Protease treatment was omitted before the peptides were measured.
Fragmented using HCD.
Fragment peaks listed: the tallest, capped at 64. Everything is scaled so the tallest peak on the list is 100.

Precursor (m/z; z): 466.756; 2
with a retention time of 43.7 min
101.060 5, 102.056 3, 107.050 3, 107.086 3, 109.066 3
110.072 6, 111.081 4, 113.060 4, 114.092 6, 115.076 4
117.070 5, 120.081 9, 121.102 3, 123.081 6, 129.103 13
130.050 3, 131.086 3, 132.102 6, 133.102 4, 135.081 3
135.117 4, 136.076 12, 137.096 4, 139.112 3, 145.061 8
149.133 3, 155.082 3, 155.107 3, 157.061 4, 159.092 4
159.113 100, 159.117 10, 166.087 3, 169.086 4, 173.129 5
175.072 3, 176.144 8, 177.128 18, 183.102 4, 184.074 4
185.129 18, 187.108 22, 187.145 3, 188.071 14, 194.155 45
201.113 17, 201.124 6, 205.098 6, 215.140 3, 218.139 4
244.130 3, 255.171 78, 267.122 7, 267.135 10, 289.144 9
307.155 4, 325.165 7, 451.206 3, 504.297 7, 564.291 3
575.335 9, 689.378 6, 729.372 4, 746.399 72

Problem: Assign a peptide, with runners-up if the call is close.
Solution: SVGNACRLL
Chance of being right: 99%

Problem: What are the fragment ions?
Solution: a_2 = 159.113, y_7 = 746.399, b_2 = 187.108, y_5 = 575.335, y_4 = 504.297, y_1 = 132.102, y_1-H2O = 114.092, y_6 = 689.378, y_7-NH3 = 729.372, b_3 = 244.130

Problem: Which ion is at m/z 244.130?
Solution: The ion b_3 accounts for m/z 244.130: the first 3 residues (SVG), charge 1+.

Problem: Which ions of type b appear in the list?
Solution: b2 and b3.

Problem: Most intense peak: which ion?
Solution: The annotation at m/z 159.113 is a_2, which stands for the first 2 residues (SV), charge 1+, minus CO.

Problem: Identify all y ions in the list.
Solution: y1, y4, y5, y6 and y7.